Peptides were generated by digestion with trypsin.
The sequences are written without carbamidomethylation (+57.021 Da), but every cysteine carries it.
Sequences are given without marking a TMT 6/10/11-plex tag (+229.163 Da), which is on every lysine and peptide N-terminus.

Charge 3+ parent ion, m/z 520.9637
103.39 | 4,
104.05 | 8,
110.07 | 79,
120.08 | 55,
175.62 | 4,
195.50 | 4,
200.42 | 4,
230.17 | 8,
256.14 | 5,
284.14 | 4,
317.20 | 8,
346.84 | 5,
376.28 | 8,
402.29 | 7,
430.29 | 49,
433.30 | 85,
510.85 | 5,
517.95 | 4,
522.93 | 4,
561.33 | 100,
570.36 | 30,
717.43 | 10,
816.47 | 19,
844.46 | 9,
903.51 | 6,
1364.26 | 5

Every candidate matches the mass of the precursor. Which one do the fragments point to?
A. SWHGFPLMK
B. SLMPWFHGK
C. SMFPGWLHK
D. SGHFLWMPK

Choose B, SLMPWFHGK.

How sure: near certain, 99%
Peak labels:
  376.28 y_1 +K
  433.30 y_2 +G
  570.36 y_3 +H
  717.43 y_4 +F
  903.51 y_5 +W
  317.20 b_1 +S
  430.29 b_2 +L
  561.33 b_3 +M
  844.46 b_5 +PW
  402.29 a_2
  256.14 int PW-CO
  284.14 int PW
  104.05 M immonium
  110.07 H immonium
  120.08 F immonium
  230.17 intact tag